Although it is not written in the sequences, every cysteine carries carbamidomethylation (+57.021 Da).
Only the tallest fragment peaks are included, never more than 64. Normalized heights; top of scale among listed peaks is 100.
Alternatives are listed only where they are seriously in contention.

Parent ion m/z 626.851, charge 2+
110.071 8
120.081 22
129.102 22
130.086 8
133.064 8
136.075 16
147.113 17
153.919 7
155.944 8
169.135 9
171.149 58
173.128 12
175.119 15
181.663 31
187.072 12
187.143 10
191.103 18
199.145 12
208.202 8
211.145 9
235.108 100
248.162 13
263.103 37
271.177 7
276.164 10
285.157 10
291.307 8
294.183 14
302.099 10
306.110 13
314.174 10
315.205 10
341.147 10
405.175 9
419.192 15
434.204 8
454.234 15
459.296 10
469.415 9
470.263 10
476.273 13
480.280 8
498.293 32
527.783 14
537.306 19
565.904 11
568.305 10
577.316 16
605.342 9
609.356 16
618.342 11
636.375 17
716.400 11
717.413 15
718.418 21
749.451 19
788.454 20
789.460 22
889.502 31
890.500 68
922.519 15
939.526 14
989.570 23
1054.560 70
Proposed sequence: VVDW(+3.99)LVDKFK
How sure: 0.90
Elemental formula: C60H93N13O16
Calculated mass: 1251.6863 Da
Source protein: Chaperone protein DnaK (dnaK, P9WMJ9)
Neutral mass: 1251.687 Da
Assignments: 147.113 y1; 294.183 y2; 537.306 y4; 636.375 y5; 749.451 y6; 939.526 y7; 470.263 y7++; 1054.560 y8; 527.783 y8++; 577.316 y9++; 199.145 b2; 314.174 b3; 716.400 b6; 129.102 y1-H2O; 130.086 y1-NH3; 922.519 y7-NH3; 568.305 y9-H2O++; 171.149 a2; 618.342 prec-NH3++; 405.175 int(VDW(+3.99)); 419.192 int(DW(+3.99)L); 120.081 immonium F

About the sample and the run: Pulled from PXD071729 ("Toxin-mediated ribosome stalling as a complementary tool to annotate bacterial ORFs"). Taxon: Mycobacterium tuberculosis H37Rv. Digestion: trypsin. Instrument = Orbitrap Eclipse.